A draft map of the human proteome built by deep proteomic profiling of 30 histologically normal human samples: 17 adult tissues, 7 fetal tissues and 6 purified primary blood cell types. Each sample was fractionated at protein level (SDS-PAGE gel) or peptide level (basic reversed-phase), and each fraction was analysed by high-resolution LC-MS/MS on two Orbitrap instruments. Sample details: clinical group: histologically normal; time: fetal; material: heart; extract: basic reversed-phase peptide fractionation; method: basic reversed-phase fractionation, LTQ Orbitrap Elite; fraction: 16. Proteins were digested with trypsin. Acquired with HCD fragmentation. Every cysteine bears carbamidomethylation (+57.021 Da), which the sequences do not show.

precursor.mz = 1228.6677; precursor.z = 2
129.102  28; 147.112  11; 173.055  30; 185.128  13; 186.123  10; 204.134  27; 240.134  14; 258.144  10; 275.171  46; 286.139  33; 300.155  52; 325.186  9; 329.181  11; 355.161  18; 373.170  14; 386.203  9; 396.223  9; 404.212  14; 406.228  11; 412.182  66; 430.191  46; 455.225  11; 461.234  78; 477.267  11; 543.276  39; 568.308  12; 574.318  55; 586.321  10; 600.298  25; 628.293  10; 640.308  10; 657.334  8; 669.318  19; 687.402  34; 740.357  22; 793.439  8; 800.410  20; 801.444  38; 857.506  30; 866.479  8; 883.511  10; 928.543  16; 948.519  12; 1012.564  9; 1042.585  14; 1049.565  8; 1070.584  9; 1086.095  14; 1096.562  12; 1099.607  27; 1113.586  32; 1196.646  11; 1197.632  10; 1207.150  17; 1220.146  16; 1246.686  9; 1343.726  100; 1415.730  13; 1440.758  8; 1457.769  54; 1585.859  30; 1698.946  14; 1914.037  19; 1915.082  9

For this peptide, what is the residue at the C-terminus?
Residue: lysine (K).

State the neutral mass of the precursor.
A neutral mass of 2455.321 Da follows from (m/z − 1.00728) × 2.

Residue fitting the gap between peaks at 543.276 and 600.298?
Peak-to-peak difference 57.022; matches glycine (G), residue mass 57.021.

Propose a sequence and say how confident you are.
1. (carb)-ELSGLGSALKNPFGNAGLLLGEAGK	99%

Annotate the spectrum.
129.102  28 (y(1)-H2O); 147.112  11 (y(1)); 173.055  30 (b(1)); 185.128  13 (int(AL)); 186.123  10 (y(2)-H2O); 204.134  27 (y(2)); 240.134  14 (?); 258.144  10 (a(2)); 275.171  46 (y(3)); 286.139  33 (b(2)); 300.155  52 (int(LGE)); 325.186  9 (?); 329.181  11 (int(LGSA)); 355.161  18 (b(3)-H2O); 373.170  14 (b(3)); 386.203  9 (y(4)-H2O); 396.223  9 (?); 404.212  14 (y(4)); 406.228  11 (?); 412.182  66 (b(4)-H2O); 430.191  46 (b(4)); 455.225  11 (?); 461.234  78 (y(5)); 477.267  11 (?); 543.276  39 (b(5)); 568.308  12 (?); 574.318  55 (y(6)); 586.321  10 (?); 600.298  25 (b(6)); 628.293  10 (?); 640.308  10 (?); 657.334  8 (?); 669.318  19 (b(7)-H2O); 687.402  34 (y(7)); 740.357  22 (b(8)-H2O); 793.439  8 (y(16)++); 800.410  20 (b(16)++); 801.444  38 (?); 857.506  30 (y(9)); 866.479  8 (?); 883.511  10 (?); 928.543  16 (y(10)); 948.519  12 (y(20)-H2O++); 1012.564  9 (?); 1042.585  14 (y(11)); 1049.565  8 (?); 1070.584  9 (?); 1086.095  14 (y(23)++); 1096.562  12 (b(11)-NH3); 1099.607  27 (y(12)); 1113.586  32 (b(11)); 1196.646  11 (?); 1197.632  10 (?); 1207.150  17 (?); 1220.146  16 (parent-NH3++); 1246.686  9 (y(13)); 1343.726  100 (y(14)); 1415.730  13 (?); 1440.758  8 (?); 1457.769  54 (y(15)); 1585.859  30 (y(16)); 1698.946  14 (y(17)); 1914.037  19 (y(20)); 1915.082  9 (?)